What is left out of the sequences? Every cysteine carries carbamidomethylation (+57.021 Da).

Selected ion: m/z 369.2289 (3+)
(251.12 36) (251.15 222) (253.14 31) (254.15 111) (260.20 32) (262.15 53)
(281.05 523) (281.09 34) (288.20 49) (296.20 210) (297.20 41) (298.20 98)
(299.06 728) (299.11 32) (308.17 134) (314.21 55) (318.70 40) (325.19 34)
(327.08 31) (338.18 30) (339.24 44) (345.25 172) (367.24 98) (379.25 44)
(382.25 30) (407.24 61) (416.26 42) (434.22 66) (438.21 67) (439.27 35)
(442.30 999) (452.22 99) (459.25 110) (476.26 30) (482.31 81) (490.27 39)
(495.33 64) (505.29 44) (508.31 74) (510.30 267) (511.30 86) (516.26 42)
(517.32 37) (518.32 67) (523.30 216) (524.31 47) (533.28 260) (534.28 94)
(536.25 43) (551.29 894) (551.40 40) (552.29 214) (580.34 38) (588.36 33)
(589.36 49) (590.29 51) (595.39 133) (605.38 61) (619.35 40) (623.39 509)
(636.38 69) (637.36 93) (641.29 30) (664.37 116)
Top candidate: LHGVSGIPVVK
Conf.: 0.50
Alternative assignments: IHGVSGIPVVK 0.50
The sequence fits with Ile and with Leu.
Fragment ions, taking the likeliest candidate:
m/z 251.15: b2
m/z 296.20: internal PVV
m/z 308.17: b3
m/z 345.25: y3
m/z 367.24: internal GIPV
m/z 379.25: a4
m/z 407.24: b4
m/z 442.30: y4
m/z 476.26: b5-H2O
m/z 523.30: a6
m/z 533.28: b6-H2O
m/z 551.29: b6
m/z 636.38: a7
m/z 664.37: b7

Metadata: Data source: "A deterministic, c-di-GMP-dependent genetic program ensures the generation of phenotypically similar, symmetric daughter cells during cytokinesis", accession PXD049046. This one is from Myxococcus xanthus. The sample: material: cells; treatment: biotin 100 µM and cephalexin 35 µg/ml; time: 4 h; medium: 1% CTT liquid medium; extract: streptavidin enrichment of biotinylated proteins, on-bead tryptic digest. Cleavage enzyme: trypsin. Fragment spectra were generated by HCD and measured on Orbitrap Exploris 480.